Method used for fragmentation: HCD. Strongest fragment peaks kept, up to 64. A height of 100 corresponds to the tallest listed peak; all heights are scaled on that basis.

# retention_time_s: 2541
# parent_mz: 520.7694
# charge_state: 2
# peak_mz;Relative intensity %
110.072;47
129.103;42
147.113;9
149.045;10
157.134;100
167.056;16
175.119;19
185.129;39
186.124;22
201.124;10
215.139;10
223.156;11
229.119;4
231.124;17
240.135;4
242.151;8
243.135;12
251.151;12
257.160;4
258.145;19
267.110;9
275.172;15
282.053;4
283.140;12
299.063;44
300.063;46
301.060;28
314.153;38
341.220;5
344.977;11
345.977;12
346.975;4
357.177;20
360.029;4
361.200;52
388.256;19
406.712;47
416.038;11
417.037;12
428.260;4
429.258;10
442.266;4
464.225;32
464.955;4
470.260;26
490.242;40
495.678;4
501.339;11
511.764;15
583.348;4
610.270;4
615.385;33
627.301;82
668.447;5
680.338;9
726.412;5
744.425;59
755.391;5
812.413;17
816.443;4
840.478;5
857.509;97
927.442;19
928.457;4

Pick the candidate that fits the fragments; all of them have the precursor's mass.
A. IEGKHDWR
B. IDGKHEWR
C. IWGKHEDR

(B)

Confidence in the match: 0.99
Peaks accounted for:
175.12 y1
361.20 y2
490.24 y3
627.30 y4
314.15 y4++
755.39 y5
812.41 y6
406.71 y6++
927.44 y7
464.23 y7++
229.12 b2
680.34 b6
610.27 y4-NH3
201.12 a2
258.15 a3
511.76 p-H2O++
110.07 imm(H)